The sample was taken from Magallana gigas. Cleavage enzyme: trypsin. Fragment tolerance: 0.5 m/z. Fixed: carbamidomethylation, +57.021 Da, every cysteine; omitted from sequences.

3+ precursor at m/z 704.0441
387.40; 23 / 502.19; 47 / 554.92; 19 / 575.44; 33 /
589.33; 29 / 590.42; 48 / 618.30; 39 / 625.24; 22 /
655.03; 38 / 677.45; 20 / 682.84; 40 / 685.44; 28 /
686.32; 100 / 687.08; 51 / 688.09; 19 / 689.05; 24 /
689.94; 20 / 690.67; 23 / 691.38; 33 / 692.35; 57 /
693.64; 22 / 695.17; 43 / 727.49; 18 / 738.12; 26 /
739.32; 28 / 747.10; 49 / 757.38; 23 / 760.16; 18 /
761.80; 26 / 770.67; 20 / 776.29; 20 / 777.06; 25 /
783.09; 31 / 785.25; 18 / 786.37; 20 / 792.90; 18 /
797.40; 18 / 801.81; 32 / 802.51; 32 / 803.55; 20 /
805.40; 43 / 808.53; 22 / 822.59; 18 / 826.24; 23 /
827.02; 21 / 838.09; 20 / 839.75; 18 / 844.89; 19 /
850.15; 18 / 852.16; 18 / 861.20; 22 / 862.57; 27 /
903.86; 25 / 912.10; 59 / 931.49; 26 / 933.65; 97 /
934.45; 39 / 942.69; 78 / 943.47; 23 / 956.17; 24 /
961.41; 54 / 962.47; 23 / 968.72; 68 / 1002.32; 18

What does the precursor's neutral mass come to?
Computed: 2109.110 Da. Method: (m/z − 1.00728) × 3.

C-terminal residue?
R (arginine).

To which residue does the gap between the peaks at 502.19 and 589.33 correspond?
gap=87.14; residue=serine (S); residue mass=87.03

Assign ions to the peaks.
387.40 = y(3), 502.19 = y(4), 554.92 = b(9)++, 575.44 = y(10)++, 589.33 = y(5), 590.42 = b(10)++, 618.30 = b(5), 655.03 = b(11)++, 747.10 = y(13)++, 802.51 = y(7), 805.40 = b(14)++, 861.20 = y(15)++, 862.57 = b(15)++ or b(7), 912.10 = b(16)++, 931.49 = y(8), 942.69 = y(16)++, 961.41 = b(8), 962.47 = b(8) isotope, 968.72 = b(17)++, 1002.32 = y(9)

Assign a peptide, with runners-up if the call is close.
ILYDLPFVFAEVNSDVIR
ID confidence: 0.99

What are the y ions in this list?
y3, y4, y5, y7, y8, y9, y10, y13, y15 and y16.

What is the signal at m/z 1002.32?
The ion observed at m/z 1002.32 is y(9). It represents the last 9 residues (AEVNSDVIR), charge 1+.